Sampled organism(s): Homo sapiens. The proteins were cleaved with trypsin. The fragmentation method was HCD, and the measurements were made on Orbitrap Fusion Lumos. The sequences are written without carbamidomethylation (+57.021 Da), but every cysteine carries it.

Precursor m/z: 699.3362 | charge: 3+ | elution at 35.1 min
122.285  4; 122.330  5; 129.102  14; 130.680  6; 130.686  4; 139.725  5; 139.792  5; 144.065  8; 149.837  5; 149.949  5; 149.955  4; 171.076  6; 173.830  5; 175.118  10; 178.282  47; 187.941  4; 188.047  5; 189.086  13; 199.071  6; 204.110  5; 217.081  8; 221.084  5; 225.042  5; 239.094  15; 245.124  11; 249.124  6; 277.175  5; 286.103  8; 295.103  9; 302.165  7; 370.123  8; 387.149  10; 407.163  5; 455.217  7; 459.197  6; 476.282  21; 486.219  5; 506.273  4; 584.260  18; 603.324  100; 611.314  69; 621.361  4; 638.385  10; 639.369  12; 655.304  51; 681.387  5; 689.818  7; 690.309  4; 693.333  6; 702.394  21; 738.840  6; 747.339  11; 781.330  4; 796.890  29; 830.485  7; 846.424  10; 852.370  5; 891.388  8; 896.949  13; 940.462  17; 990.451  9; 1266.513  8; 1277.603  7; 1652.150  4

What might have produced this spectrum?
DTSTVSKEECEKVPFSPR, probability 0.99

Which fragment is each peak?
175.12 -> y1; 506.27 -> y4; 603.32 -> y5; 302.17 -> y5^2+; 702.39 -> y6; 830.49 -> y7; 796.89 -> y13^2+; 846.42 -> y14^2+; 896.95 -> y15^2+; 940.46 -> y16^2+; 217.08 -> b2; 1266.51 -> b11; 747.34 -> b13^2+; 245.12 -> y4-NH3^2+; 199.07 -> b2-H2O; 286.10 -> b3-H2O; 387.15 -> b4-H2O; 486.22 -> b5-H2O; 189.09 -> a2; 693.33 -> precursor-H2O^3+

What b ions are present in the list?
b2, b11 and b13.

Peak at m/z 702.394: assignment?
What appears at m/z 702.394 is y6, namely the last 6 residues (VPFSPR), charge 1+.